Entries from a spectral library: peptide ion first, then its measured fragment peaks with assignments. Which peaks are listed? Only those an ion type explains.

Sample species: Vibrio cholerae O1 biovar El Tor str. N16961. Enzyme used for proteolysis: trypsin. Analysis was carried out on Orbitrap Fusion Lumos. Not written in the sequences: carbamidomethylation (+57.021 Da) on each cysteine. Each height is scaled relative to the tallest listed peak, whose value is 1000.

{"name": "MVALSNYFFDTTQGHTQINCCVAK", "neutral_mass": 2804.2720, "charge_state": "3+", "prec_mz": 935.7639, "peaks": [[104.053, 114, "Imm-M"], [120.081, 177, "Imm-F"], [129.103, 140, "y1-H2O"], [136.076, 143, "Imm-Y"], [147.113, 98, "y1"], [203.122, 1000, "a2"], [218.150, 172, "y2"], [231.116, 759, "b2"], [302.153, 620, "b3"], [365.145, 160, "int. SNY"], [637.286, 97, "y5"], [751.318, 208, "y6"], [809.381, 87, "y14++"], [864.406, 119, "y7"], [866.895, 87, "y15++"], [940.428, 112, "y16++"], [940.933, 149, "y16++ isotope"], [992.469, 90, "y8"], [1013.961, 90, "y17++"], [1014.467, 128, "y17++ isotope"], [1093.520, 205, "y9"], [1095.510, 98, "y18++"], [1196.035, 77, "y20++"], [1230.574, 134, "y10"], [1287.589, 183, "y11"]]}
Confidence: very high

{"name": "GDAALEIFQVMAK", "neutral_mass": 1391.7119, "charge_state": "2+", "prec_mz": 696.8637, "peaks": [[101.071, 204, "Imm-Q"], [102.055, 130, "Imm-E"], [104.053, 238, "Imm-M"], [120.081, 1000, "Imm-F"], [129.102, 299, "y1-H2O"], [130.087, 166, "y1-NH3"], [147.113, 256, "y1"], [200.139, 89, "y2-H2O"], [201.123, 231, "y2-NH3"], [216.099, 108, "a3"], [244.093, 273, "b3"], [258.109, 115, "int. DAA"], [315.130, 147, "b4"], [349.193, 108, "y3"], [836.465, 144, "y7"], [965.513, 273, "y8"], [1078.597, 154, "y9"]]}
Confidence: very high

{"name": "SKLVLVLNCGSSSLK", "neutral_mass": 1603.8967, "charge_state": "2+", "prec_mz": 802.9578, "peaks": [[129.103, 987, "y1-H2O"], [130.085, 88, "y1-NH3"], [147.113, 220, "y1"], [185.165, 167, "int. LV-CO"], [198.124, 139, "b2-H2O"], [201.124, 66, "int. SL"], [213.160, 230, "int. LV"], [216.134, 628, "b2"], [228.134, 83, "int. LN"], [260.196, 100, "y2"], [311.208, 435, "b3-H2O"], [326.243, 112, "int. LVL"], [329.219, 509, "b3"], [341.254, 100, "int. KLV"], [347.227, 79, "y3"], [400.295, 151, "a4"], [410.274, 78, "b4-H2O"], [425.313, 75, "int. LVLV"], [428.289, 370, "b4"], [434.261, 96, "y4"], [513.379, 92, "a5"], [541.370, 269, "b5"], [578.318, 192, "y6"], [640.439, 170, "b6"], [738.347, 321, "y7"], [852.389, 601, "y8"], [965.473, 914, "y9"], [1064.541, 862, "y10"], [1177.624, 1000, "y11"], [1276.691, 562, "y12"], [1389.767, 282, "y13"]]}
Confidence: very high